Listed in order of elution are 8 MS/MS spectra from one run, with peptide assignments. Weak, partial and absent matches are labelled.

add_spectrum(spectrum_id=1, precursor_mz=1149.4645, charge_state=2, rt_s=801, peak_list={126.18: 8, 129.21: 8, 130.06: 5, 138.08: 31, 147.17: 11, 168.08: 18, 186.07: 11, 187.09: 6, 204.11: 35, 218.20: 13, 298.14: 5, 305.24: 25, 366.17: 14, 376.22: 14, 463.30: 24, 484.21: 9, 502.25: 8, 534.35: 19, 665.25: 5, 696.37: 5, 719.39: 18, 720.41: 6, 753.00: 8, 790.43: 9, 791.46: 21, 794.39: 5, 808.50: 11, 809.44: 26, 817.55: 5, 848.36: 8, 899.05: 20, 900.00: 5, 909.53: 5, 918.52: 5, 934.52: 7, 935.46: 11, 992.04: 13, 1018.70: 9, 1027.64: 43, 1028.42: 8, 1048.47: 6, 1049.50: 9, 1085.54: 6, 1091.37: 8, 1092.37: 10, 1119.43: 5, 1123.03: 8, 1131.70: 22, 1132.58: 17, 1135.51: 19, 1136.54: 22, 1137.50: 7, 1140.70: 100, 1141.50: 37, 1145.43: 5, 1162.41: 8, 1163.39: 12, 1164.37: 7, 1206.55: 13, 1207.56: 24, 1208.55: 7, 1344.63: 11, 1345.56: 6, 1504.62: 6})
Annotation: 129.21 [y1-H2O+]; 147.17 [y1+]; 218.20 [y2+]; 298.14 [b3-H2O+]; 305.24 [y3+]; 376.22 [y4+]; 463.30 [y5+]; 484.21 [b5-H2O+]; 502.25 [b5+]; 534.35 [y6+]; 665.25 [b6+]; 719.39 [y8+]; 720.41 [y8+ iso1]; 753.00 [y15++]; 790.43 [b14++]; 794.39 [b7+]; 808.50 [y16-H2O++]; 817.55 [y16++]; 848.36 [y9+]; 899.05 [y17++]; 935.46 [y10+]; 992.04 [y19++]; 1018.70 [y20-H2O++]; 1027.64 [y20++]; 1049.50 [y11+]; 1091.37 [b9+]; 1119.43 [y12-NH3+]; 1136.54 [y12+]; 1137.50 [y12+ iso1]; 1140.70 [parent-H2O++]; 1145.43 [b10-NH3+]; 1162.41 [b10+]; 1207.56 [y13+]; 1208.55 [y13+ iso1]; 1344.63 [y14+]; 1504.62 [y15+]
Proposed peptide: EDAGEYEC(+57.02)HASNSQ(+0.98)GQASASAK - 0.85; EDAGEYEC(+57.02)HASNSQGQ(+0.98)ASASAK - 0.10
The site of the modification is ambiguous.
Mass error: +0.3 ppm | Cleavages seen: 18 of 21

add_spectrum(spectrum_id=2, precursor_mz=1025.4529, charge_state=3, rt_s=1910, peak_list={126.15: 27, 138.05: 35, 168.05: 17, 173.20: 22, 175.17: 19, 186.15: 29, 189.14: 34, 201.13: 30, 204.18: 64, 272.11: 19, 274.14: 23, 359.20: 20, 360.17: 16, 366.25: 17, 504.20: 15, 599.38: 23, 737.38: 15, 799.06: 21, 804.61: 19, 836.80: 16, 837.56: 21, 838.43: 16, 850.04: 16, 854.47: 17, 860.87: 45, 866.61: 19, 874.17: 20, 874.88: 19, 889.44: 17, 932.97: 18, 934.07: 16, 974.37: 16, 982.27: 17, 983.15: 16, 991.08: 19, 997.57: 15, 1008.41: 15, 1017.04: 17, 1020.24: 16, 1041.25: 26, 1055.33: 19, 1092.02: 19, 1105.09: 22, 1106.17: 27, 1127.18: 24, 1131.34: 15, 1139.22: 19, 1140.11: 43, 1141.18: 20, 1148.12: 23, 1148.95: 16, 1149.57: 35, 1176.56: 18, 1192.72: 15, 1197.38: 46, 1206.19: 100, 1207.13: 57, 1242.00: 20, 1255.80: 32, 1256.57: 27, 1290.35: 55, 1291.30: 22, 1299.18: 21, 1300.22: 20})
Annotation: 175.17 [b2+]; 189.14 [y2+]; 504.20 [b6+]; 599.38 [b7-H2O+]; 837.56 [b24+++]; 866.61 [b25+++]; 932.97 [b18++]; 1008.41 [y19++]; 1041.25 [b20++]; 1140.11 [b22-H2O++]; 1206.19 [b23++]; 1255.80 [b24++]; 1290.35 [b25-H2O++]; 1299.18 [b25++]
Proposed peptide: SSQGGSLPSEEKGHPQEESEESNVSMASLG - 0.90
Mass error: -1.6 ppm | Cleavages seen: 9 of 29 | Cleavage: one end was not made by the enzyme

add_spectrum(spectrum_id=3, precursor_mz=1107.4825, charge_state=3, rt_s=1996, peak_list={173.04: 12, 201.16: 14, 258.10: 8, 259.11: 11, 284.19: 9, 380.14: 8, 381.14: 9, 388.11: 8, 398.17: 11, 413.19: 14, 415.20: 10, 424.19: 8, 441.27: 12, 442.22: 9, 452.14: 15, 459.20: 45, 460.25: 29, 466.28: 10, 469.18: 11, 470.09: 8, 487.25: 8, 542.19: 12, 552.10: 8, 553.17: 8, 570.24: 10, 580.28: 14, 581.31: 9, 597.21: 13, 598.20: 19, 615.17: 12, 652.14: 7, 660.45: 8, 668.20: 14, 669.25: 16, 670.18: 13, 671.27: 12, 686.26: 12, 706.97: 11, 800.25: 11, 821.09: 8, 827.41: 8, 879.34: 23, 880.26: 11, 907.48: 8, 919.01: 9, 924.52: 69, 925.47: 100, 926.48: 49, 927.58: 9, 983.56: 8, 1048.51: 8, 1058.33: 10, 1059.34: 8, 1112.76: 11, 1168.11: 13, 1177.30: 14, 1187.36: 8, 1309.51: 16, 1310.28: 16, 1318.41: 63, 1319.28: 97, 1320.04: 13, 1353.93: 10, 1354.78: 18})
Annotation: 173.04 [a2+]; 201.16 [b2+]; 441.27 [y4-H2O+]; 459.20 [y4+]; 469.18 [b5-H2O+]; 487.25 [b5+]; 597.21 [b6-H2O+]; 598.20 [b6-NH3+]; 615.17 [b6+]; 668.20 [b7-H2O+]; 669.25 [b7-NH3+]; 686.26 [b7+]; 827.41 [y8+]; 879.34 [y24+++]; 907.48 [y9-NH3+]; 924.52 [y9+]; 1318.41 [y24++]; 1353.93 [y25++]
Proposed peptide: AEGNN(+0.98)QAPGEEEEEEEEATNTHPPASLPSQK - 0.45; AEGN(+0.98)NQAPGEEEEEEEEATNTHPPASLPSQK - 0.35
The site of the modification is ambiguous.

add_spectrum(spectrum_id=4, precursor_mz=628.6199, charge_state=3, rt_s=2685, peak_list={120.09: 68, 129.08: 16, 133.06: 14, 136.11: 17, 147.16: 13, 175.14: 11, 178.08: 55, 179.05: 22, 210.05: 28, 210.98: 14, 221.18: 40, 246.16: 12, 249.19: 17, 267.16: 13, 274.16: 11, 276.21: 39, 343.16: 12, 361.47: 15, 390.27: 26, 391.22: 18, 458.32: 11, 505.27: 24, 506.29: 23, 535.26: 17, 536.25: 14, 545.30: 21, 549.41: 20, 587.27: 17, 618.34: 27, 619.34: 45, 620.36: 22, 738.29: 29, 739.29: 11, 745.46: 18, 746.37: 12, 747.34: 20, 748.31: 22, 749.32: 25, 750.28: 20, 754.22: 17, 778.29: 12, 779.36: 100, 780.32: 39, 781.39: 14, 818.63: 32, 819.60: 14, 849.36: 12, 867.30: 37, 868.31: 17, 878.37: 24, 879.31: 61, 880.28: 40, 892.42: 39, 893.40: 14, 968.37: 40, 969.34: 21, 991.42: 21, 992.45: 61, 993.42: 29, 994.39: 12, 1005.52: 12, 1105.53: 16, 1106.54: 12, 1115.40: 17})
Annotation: 136.11 [Y immonium]; 175.14 [y1+]; 276.21 [y2+]; 343.16 [b3+]; 390.27 [y6++]; 391.22 [y3+]; 458.32 [b4+]; 506.29 [y4+]; 587.27 [b5+]; 619.34 [y5+]; 620.36 [y5+ iso1]; 747.34 [b12++]; 779.36 [y6+]; 780.32 [y6+ iso1]; 849.36 [y13++]; 879.31 [b7+]; 880.28 [b7+ iso1]; 892.42 [y7+]; 893.40 [y7+ iso1]; 992.45 [b8+]; 993.42 [b8+ iso1]; 1005.52 [y8+]; 1105.53 [b9+]; 1106.54 [b9+ iso1]
Proposed peptide: ADRDQ(+0.98)YELLC(+57.02)LDN(+0.98)TR - 0.98
Mass error: +0.6 ppm | Cleavages seen: 12 of 14

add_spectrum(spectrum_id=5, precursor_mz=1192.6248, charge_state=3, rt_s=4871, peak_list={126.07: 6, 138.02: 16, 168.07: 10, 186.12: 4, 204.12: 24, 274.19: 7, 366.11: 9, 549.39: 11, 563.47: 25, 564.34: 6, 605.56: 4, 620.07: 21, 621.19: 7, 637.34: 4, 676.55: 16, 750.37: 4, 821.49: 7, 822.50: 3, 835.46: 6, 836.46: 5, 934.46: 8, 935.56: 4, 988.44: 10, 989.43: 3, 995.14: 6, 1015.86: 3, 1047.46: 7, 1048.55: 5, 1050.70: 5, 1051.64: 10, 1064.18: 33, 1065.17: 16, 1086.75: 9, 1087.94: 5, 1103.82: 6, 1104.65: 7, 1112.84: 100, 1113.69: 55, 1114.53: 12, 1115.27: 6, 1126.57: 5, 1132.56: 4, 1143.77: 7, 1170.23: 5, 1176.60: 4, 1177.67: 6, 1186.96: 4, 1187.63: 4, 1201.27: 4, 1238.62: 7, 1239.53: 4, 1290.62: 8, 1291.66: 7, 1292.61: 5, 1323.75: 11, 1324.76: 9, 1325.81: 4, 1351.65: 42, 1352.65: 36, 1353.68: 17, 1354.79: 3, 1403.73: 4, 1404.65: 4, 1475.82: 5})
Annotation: nothing assigned
Proposed peptide: unknown

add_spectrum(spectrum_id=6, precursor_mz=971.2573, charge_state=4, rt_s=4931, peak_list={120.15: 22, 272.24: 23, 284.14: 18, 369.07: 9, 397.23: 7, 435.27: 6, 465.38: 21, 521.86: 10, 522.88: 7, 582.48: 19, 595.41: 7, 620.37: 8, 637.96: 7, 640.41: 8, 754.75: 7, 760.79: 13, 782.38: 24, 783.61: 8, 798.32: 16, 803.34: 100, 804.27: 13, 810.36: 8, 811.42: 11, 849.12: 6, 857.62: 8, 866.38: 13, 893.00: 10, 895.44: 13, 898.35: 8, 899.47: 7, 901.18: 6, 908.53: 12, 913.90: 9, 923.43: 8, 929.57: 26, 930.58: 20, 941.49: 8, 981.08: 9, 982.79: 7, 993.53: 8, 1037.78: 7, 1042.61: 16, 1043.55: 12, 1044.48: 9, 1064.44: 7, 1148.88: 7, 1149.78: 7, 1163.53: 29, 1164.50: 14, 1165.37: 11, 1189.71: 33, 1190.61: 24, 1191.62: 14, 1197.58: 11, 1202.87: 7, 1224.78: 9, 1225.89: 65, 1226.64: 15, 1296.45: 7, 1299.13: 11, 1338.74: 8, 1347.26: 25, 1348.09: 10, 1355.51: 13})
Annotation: 120.15 [F immonium]; 272.24 [y2+]; 435.27 [y3+]; 465.38 [b9++]; 521.86 [b10++]; 582.48 [y4+]; 595.41 [b11++]; 782.38 [b8+]; 811.42 [y6+]; 866.38 [y23+++]; 929.57 [b9+]; 1042.61 [b10+ or b19++]; 1189.71 [b11+]; 1190.61 [b11+ iso1]; 1197.58 [y9+]; 1299.13 [y23++]; 1347.26 [y24++]
Proposed peptide: RTVAAPSVFIFPPSDEQLKSGTASVVC(+57.02)LLNN(+0.98)FYPR - 0.45; RTVAAPSVFIFPPSDEQLKSGTASVVC(+57.02)LLNNFYPR at M+1 - 0.20; RTVAAPSVFIFPPSDEQLKSGTASVVC(+57.02)LLN(+0.98)NFYPR - 0.20

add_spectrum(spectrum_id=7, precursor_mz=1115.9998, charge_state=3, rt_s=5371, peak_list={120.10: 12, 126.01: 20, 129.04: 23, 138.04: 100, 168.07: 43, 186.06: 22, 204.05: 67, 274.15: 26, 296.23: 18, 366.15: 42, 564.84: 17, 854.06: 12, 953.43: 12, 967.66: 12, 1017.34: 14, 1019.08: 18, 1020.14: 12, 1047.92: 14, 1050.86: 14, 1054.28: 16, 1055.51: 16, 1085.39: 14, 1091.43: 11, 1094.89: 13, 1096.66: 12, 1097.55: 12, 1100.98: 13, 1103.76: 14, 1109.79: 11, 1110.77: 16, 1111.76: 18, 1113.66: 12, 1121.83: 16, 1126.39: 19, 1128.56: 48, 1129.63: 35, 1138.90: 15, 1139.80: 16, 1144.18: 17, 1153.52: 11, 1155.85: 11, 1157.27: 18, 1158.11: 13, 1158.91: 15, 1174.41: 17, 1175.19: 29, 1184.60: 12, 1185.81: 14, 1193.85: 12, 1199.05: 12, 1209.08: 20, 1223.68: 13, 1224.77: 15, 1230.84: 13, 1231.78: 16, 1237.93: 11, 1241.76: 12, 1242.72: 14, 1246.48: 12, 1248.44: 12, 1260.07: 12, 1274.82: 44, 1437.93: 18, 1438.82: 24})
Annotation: 120.10 [F immonium]; 129.04 [y1-H2O+]; 296.23 [b3-H2O+]; 564.84 [y10++]; 953.43 [y17++]; 1017.34 [y18++]; 1128.56 [y10+]; 1129.63 [y10+ iso1]; 1138.90 [y20++]; 1174.41 [y21++]; 1223.68 [y11-H2O+]; 1224.77 [y11-NH3+]; 1230.84 [y22++]; 1241.76 [y11+]; 1437.93 [y13+]
Proposed peptide: LSLLEELSLAENQLLKLPVLPPKLTLFNAK at M+1 - 0.55; LSLLEELSLAEN(+0.98)QLLKLPVLPPKLTLFNAK - 0.10
Either deamidation, or the instrument picked a heavier isotope.

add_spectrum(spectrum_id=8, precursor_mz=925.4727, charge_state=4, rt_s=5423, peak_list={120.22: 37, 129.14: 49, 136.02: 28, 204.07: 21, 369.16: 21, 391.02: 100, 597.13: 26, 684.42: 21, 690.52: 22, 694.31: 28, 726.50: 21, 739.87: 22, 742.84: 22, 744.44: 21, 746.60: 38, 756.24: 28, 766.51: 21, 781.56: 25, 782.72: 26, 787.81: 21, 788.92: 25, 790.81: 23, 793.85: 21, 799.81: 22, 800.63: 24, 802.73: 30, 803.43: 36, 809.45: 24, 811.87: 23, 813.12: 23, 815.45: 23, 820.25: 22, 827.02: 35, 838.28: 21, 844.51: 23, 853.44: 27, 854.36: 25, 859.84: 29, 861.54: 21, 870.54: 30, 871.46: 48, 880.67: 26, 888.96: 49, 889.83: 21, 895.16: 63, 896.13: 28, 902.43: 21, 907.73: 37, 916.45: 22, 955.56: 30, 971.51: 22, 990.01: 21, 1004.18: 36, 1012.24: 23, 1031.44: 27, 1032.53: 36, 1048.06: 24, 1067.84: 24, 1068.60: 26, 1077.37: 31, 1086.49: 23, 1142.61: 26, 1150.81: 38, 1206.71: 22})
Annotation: 120.22 [F immonium]; 129.14 [y1-H2O+]; 136.02 [Y immonium]; 391.02 [b3+]; 597.13 [b16+++]; 690.52 [b6+]; 746.60 [b13++]; 803.43 [b14++]; 853.44 [y7-H2O+]; 859.84 [b15++]; 871.46 [y7+]; 895.16 [b16++]; 955.56 [y15++]; 1004.18 [b18++]; 1031.44 [y8+]; 1067.84 [b27+++ or b19++]
Proposed peptide: FKDLGEENFKALVLIAFAQYLQQC(+57.02)PFEDHVK at M+1 - 0.40; FKDLGEENFKALVLIAFAQ(+0.98)YLQQC(+57.02)PFEDHVK - 0.20; FKDLGEEN(+0.98)FKALVLIAFAQYLQQC(+57.02)PFEDHVK - 0.10; FKDLGEENFKALVLIAFAQYLQ(+0.98)QC(+57.02)PFEDHVK - 0.05

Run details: Organism: Homo sapiens. Recorded for this sample: material: cerebrospinal fluid; clinical group: non-pregnant. The proteins were cleaved with trypsin. Instrument: Orbitrap Fusion Lumos; fragmentation: HCD. Low-resolution MS/MS; allow 0.5 m/z on fragment masses.